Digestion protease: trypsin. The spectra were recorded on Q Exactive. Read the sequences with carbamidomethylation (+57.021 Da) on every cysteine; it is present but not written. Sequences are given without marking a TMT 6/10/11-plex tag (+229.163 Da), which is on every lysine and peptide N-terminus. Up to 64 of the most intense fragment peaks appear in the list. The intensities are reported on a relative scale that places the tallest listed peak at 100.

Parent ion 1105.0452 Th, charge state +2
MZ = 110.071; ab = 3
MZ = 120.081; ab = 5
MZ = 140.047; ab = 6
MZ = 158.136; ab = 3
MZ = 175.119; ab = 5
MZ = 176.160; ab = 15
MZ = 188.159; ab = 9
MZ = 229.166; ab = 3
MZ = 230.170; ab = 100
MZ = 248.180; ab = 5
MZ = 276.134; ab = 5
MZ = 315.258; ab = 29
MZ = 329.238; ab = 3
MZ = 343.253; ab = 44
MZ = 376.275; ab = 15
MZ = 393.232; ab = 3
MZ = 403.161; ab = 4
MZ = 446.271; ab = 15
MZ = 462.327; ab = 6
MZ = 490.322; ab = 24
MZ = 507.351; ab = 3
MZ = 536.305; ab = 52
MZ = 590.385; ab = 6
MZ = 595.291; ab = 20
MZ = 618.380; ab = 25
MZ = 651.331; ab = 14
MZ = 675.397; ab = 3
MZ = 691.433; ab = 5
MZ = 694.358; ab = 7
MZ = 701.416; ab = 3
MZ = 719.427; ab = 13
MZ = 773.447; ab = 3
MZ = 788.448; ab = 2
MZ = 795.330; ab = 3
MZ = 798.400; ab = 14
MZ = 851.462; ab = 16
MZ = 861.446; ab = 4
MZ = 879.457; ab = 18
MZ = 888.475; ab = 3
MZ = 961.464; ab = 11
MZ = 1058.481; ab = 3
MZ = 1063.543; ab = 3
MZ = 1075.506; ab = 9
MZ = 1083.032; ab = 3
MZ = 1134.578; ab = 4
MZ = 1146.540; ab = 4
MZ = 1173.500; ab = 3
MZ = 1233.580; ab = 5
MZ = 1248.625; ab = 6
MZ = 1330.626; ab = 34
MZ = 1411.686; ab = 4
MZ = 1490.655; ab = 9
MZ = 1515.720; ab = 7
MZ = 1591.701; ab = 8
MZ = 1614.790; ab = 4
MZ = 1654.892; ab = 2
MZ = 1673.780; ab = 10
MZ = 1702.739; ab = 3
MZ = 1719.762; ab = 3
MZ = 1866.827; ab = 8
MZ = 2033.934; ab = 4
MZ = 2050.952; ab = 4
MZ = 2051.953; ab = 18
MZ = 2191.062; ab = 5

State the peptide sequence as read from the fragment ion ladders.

Since the precursor at m/z 1105.0452 has charge 2+, its neutral mass is 2208.076 Da.

y series, C-terminal end first, starting from the mass of water plus a proton (19.018):
y1 376.275: +357.257 = K(+229.16)
y2 536.305: +160.030 = C(+57.02)
y3 651.331: +115.026 = D
y4 798.400: +147.069 = F
y5 961.464: +163.064 = Y
y6 1075.506: +114.042 = N
y7 1146.540: +71.034 = A
y8 1233.580: +87.040 = S
y9 1330.626: +97.046 = P
y10 1490.655: +160.029 = C(+57.02)
y11 1591.701: +101.046 = T
y12 1719.762: +128.061 = Q
y13 1866.827: +147.065 = F
MH+ - last y ion: 342.26 = L/I with the terminal +229.16

b series | from N-terminus | start H+ (1.007):
b1 343.253: +342.246 = L/I with the terminal +229.16
b2 490.322: +147.069 = F
b3 618.380: +128.058 = Q
b4 719.427: +101.047 = T
b5 879.457: +160.030 = C(+57.02)
b7 1063.543: +184.086 = maybe P + S; order not shown
b8 1134.578: +71.035 = A
b9 1248.625: +114.047 = N
b10 1411.686: +163.061 = Y
b12 1673.780: +262.094 = maybe D + F, or M + M; order not shown
From the final b ion to the full peptide (MH+, water subtracted): 517.29 = maybe C(+57.02) + K(+229.16); order not shown

Result: IFQTCPSANYFDCK, 2208.075 Da (calculated). The masses do not tell L from I, so that choice is not read from the ladders.

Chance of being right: 99%
Ion assignments:
376.275 → y1
536.305 → y2
651.331 → y3
798.400 → y4
961.464 → y5
1075.506 → y6
1146.540 → y7
1233.580 → y8
1330.626 → y9
1490.655 → y10
1591.701 → y11
1719.762 → y12
1866.827 → y13
343.253 → b1
490.322 → b2
618.380 → b3
719.427 → b4
879.457 → b5
1063.543 → b7
1134.578 → b8
1248.625 → b9
1411.686 → b10
1673.780 → b12
1058.481 → y6-17
1702.739 → y12-17
701.416 → b4-18
861.446 → b5-18
315.258 → a1
462.327 → a2
590.385 → a3
691.433 → a4
851.462 → a5
276.134 → FQ internal
120.081 → Imm-F
230.170 → whole tag